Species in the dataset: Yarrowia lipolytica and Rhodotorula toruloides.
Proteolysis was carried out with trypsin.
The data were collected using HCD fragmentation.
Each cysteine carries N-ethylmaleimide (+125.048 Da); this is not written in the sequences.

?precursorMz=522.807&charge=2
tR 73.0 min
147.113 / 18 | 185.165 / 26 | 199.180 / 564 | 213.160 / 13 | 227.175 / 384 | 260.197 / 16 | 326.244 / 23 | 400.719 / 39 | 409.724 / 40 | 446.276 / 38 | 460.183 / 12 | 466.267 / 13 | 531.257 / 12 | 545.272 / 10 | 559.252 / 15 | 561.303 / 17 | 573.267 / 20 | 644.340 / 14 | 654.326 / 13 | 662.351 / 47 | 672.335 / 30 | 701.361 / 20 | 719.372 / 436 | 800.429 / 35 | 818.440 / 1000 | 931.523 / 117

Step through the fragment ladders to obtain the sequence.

Precursor m/z = 522.807, charge = 2+, neutral mass = 1043.599 Da.

y ions: C-terminus first, starting mass water plus a proton (19.018):
y1 147.113: +128.095 = K
y2 260.197: +113.084 = L/I
y3 446.276: +186.079 = W
y4 561.303: +115.027 = D
y5 662.351: +101.048 = T
y6 719.372: +57.021 = G
y7 818.440: +99.068 = V
y8 931.523: +113.083 = L/I
Remainder from the last y ion to MH+: 113.08 = L/I

b series (read from the N-terminus; start 1.007, a proton):
b2 227.175: +226.168 = a gap consistent with L/I + L/I
b3 326.244: +99.069 = V

The matching peptide is LLVGTDWLK; 1043.602 Da is its calculated mass. Caveat: nothing in these steps tells L from I.

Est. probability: 0.99
Fragment annotation: y1 147.113 | int. LV-CO 185.165 | a2 199.180 | int. LV 213.160 | b2 227.175 | y2 260.197 | b3 326.244 | y7-H2O++ 400.719 | y7++ 409.724 | y3 446.276 | int. GTDW 460.183 | y8++ 466.267 | y4 561.303 | y5-H2O 644.340 | y5 662.351 | y6-H2O 701.361 | y6 719.372 | y7-H2O 800.429 | y7 818.440 | y8 931.523